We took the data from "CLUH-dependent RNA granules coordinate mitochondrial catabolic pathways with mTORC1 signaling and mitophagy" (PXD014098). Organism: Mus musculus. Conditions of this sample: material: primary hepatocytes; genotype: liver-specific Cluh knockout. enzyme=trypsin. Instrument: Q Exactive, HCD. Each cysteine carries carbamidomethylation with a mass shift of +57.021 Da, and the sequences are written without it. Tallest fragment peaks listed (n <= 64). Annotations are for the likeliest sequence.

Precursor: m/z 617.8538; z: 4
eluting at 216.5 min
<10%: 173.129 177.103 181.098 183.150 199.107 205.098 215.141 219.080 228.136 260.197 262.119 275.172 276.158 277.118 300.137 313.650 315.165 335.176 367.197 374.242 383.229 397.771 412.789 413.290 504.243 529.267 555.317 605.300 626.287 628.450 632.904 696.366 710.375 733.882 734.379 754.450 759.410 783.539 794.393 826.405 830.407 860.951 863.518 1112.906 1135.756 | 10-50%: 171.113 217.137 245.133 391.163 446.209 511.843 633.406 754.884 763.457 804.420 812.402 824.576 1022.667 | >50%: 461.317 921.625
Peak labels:
- 921.625: y8
- 461.317: y8 2+
- 763.457: y14 2+
- 1022.667: y9
- 511.843: y9 2+
- 824.576: y7
- 446.209: b4
- 171.113: internal LG
- 391.163: internal GGFE
- 812.402: b8-H2O
- 277.118: internal FE
- 219.080: b2
- 1135.756: y10
- 215.141: internal IT
- 628.450: y5
- 228.136: internal VQ
- 300.137: b3-H2O
- 863.518: y16 2+
- 632.904: y11 2+
- 412.789: y7 2+
- 177.103: internal GF-CO
- 205.098: internal GF
- 830.407: b8
- 262.119: internal GGF
- 754.450: y14-H2O 2+
- 555.317: internal PTVSLG
- 315.165: internal SVQ
- 260.197: y2
- 181.098: internal PT-H2O
- 199.107: internal PT
Leading candidate: MSVQPTVSLGGFEITPPVVLRLK
Confidence: near certain
Share of listed intensity explained: 68%
Bond coverage: 12 of 22
Protein match: Nucleophosmin (Npm1, Q61937)
Protein positions: 81-103
Protein's organism: Mus musculus